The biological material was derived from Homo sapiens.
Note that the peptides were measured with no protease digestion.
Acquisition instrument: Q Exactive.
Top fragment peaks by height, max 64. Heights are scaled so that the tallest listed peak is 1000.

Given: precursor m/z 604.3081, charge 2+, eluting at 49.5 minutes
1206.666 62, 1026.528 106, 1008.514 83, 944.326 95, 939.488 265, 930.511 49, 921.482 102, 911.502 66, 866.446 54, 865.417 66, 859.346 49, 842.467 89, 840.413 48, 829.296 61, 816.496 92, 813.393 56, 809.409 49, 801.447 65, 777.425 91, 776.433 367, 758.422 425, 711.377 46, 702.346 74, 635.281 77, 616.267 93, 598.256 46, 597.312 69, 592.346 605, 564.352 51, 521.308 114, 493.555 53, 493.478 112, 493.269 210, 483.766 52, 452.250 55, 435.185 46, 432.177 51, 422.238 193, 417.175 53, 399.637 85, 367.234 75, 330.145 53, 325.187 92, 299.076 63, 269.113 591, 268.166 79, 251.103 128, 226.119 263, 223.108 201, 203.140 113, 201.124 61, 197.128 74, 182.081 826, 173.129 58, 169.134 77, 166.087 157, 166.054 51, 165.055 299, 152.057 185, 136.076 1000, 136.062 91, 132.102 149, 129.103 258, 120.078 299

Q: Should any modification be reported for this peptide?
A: No modifications to list.

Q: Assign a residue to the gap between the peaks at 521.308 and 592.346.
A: The gap amounts to 71.038; the matching residue is alanine (A) at residue mass 71.037.

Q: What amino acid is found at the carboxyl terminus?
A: That is tyrosine (Y).

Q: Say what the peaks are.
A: 182.08 is y1, 269.11 is y2, 432.18 is y3, 616.27 is y5, 197.13 is b2, 325.19 is b3, 422.24 is b4, 521.31 is b5, 592.35 is b6, 776.43 is b8, 939.49 is b9, 1026.53 is b10, 251.10 is y2-H2O, 598.26 is y5-H2O, 865.42 is y8-H2O, 758.42 is b8-H2O, 921.48 is b9-H2O, 1008.51 is b10-H2O, 169.13 is a2, 564.35 is a6, 911.50 is a9, 226.12 is int(PQ), 268.17 is int(PVA), 435.19 is int(PSYS), 452.25 is int(PVAPS), 136.08 is Y immonium

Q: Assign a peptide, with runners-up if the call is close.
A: VPQPVAPSYSY (95%)

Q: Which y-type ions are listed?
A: y1, y2, y3 and y5.

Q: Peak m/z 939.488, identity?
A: The peak at m/z 939.488 is b9: the first 9 residues (VPQPVAPSY), charge 1+.